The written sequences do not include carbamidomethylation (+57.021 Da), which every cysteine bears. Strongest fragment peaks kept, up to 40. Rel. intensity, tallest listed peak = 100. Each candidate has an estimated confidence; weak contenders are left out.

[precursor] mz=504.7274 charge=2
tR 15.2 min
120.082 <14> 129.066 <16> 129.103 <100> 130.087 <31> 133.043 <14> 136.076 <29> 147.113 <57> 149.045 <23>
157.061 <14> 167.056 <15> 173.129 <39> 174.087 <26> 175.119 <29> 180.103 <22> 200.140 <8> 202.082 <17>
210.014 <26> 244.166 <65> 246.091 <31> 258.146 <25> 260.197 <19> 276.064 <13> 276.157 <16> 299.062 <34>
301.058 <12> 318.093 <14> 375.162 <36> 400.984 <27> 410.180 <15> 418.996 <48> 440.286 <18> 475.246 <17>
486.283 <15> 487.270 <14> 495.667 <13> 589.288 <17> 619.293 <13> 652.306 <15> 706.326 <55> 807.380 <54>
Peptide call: NSTSDDIEK
Probability: 0.99
PTMs: none; Calculated monoisotopic mass: 1007.4407 Da; Explained intensity: 38%; Backbone bonds with an ion: 5 of 8; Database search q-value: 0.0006; Source protein: Thiamine biosynthesis protein ThiH (thiH, Q185U4); Residues: 17-25; Precursor neutral mass: 1007.440 Da
Explained peaks:
* 129.103 = y1-H2O
* 130.087 = y1-NH3
* 147.113 = y1
* 174.087 = a2
* 202.082 = b2
* 258.146 = y2-H2O
* 276.157 = y2
* 318.093 = int SDD
* 619.293 = y5
* 706.326 = y6
* 807.380 = y7

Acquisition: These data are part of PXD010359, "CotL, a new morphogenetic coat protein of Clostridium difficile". The sample comes from Clostridioides difficile 630. Sample details: strain: 630; material: spores; extract: total spore proteins, urea 8 M. Proteins were cut into peptides with trypsin. Run on Q Exactive HF, fragmented with HCD.